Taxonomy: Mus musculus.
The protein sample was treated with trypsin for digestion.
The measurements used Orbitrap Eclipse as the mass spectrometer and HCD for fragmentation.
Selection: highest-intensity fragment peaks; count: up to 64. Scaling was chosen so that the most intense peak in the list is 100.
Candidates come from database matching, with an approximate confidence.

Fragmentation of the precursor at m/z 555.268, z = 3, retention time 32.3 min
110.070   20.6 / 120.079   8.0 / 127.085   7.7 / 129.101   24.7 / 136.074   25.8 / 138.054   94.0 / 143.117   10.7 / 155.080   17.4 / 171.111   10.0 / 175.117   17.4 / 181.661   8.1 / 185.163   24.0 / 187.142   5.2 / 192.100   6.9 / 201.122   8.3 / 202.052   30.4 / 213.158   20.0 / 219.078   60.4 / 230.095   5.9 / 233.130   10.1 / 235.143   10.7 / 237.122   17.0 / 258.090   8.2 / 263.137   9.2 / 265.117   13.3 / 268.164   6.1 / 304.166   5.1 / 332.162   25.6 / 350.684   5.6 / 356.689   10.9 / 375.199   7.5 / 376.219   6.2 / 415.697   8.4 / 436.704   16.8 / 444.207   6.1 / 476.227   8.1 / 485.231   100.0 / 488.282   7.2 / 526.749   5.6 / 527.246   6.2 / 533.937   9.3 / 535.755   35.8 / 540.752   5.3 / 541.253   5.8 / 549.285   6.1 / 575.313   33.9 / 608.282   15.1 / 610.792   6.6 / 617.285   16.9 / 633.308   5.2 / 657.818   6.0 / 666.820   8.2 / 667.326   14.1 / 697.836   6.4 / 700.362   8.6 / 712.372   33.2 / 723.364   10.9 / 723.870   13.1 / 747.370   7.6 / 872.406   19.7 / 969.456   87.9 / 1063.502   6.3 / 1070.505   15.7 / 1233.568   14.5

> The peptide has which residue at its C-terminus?
R (arginine).

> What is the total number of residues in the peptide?
Its length is 14 residues.

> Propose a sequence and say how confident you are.
AM(ox)LVYTPC(cam)HSLAER
Reliability: 99%

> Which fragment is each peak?
* 175.117 = y1
* 304.166 = y2
* 375.199 = y3
* 488.282 = y4
* 575.313 = y5
* 712.372 = y6
* 356.689 = y6 2+
* 872.406 = y7
* 436.704 = y7 2+
* 969.456 = y8
* 485.231 = y8 2+
* 1070.505 = y9
* 535.755 = y9 2+
* 1233.568 = y10
* 617.285 = y10 2+
* 666.820 = y11 2+
* 723.364 = y12 2+
* 219.078 = b2
* 332.162 = b3
* 476.227 = y8-H2O 2+
* 526.749 = y9-H2O 2+
* 527.246 = y9-NH3 2+
* 608.282 = y10-H2O 2+
* 657.818 = y11-H2O 2+
* 155.080 = b2-CH4SO
* 268.164 = b3-CH4SO
* 533.937 = parent-CH4SO 3+
* 185.163 = int. LV-CO
* 201.122 = int. SL
* 213.158 = int. LV
* 230.095 = int. PC(cam)-CO
* 235.143 = int. VY-CO
* 237.122 = int. YT-CO
* 258.090 = int. PC(cam)
* 263.137 = int. VY
* 265.117 = int. YT
* 376.219 = int. LVY
* 110.070 = imm(H)
* 136.074 = imm(Y)
* 723.870 = y12 2+ isotope

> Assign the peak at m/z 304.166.
m/z 304.166 is labelled y2, which refers to the last 2 residues (ER), charge 1+.

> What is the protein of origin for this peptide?
Mitogen-activated protein kinase kinase kinase 1 (Map3k1, P53349), residues 656 to 669.